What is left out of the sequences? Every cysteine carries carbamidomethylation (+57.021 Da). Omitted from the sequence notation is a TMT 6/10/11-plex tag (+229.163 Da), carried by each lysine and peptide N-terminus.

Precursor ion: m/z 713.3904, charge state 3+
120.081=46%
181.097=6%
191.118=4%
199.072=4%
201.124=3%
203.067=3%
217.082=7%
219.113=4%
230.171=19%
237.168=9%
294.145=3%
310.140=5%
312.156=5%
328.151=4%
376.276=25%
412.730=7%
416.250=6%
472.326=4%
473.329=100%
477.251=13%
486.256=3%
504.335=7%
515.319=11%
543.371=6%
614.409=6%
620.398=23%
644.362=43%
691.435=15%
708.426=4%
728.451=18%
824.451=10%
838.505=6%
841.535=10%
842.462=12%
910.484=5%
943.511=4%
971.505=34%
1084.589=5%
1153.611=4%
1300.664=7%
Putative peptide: WVEPTELSEFAFPK
Confidence: 0.99
Close rivals: none in contention
Formula: C97[13C]8H154N18[15N]2O27
Theoretical neutral mass: 2137.1501 Da
Error: -0.4 ppm
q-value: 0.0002
From protein: Adenine DNA glycosylase (Synpcc7942_0673, Q31QG4)
Organism: Synechococcus elongatus
Precursor neutral mass: 2137.149 Da
Assignments: y2 (473.329) | F immonium (120.081) | b3 (644.362) | b6 (971.505) | y1 (376.276) | y3 (620.398) | intact tag (230.171) | y4 (691.435) | b5 (842.462) | b2 (515.319) | b5-H2O (824.451) | y2++ (237.168) | SE internal (217.082) | b9 (1300.664) | y5 (838.505) | b1 (416.250) | b7 (1084.589) | EPT-H2O internal (310.140) | b8-H2O (1153.611) | EPT internal (328.151) | a6 (943.511) | SE-H2O internal (199.072) | FA-CO internal (191.118) | FA internal (219.113) | LS internal (201.124)

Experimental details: Derived from Synechococcus elongatus PCC 7942 = FACHB-805. Conditions of this sample: strain: PCC 7942; time: dawn; extract: soluble supernatant fraction. Protease: trypsin. How were the spectra acquired? On Orbitrap Fusion Lumos, using HCD.